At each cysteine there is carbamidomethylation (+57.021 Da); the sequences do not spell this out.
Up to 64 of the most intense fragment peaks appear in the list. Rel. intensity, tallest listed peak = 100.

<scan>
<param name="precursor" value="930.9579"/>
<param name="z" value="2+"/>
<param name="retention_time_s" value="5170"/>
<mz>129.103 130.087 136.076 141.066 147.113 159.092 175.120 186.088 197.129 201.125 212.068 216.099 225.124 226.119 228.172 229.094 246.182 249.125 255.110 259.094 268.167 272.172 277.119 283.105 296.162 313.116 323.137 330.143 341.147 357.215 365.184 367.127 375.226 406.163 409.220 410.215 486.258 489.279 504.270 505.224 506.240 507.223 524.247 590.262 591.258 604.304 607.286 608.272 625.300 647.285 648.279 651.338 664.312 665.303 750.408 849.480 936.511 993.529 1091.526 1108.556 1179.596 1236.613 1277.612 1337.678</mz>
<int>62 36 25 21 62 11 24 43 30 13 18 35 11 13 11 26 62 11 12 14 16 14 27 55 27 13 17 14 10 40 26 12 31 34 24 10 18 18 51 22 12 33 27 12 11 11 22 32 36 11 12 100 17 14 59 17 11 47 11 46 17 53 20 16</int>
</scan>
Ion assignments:
- 147.113: y1
- 246.182: y2
- 375.226: y3
- 504.270: y4
- 651.338: y5
- 750.408: y6
- 849.480: y7
- 936.511: y8
- 993.529: y9
- 1108.556: y10
- 1179.596: y11
- 1236.613: y12
- 225.124: b2
- 296.162: b3
- 524.247: b5
- 625.300: b6
- 129.103: y1-18
- 130.087: y1-17
- 228.172: y2-18
- 357.215: y3-18
- 486.258: y4-18
- 1091.526: y10-17
- 506.240: b5-18
- 507.223: b5-17
- 607.286: b6-18
- 608.272: b6-17
- 664.312: b7-18
- 197.129: a2
- 268.167: a3
- 186.088: internal AN
- 216.099: internal NT
- 229.094: internal NN
- 249.125: internal FE-28
- 259.094: internal EE
- 277.119: internal FE
- 330.143: internal NNT
- 406.163: internal FEE
Proposed peptide: (-17.03)-QIANNTGADGSVVFEEVK
Reliability: 99%
Modified residues: cyclisation to pyroglutamate on the N-terminus
Monoisotopic mass: 1859.8901 Da
Intensity explained: 72%
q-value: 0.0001
From protein: Chaperonin GroEL (groEL, Q1PY41)
Precursor neutral mass: 1859.901 Da
Order not fixed by the main ion series: Q1-I2

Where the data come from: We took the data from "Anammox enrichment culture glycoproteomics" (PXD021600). Organisms in this study: Candidatus Kuenenia stuttgartensis and Candidatus Brocadia sapporoensis. The sample was digested using trypsin. The measurements used Q Exactive as the mass spectrometer and HCD for fragmentation.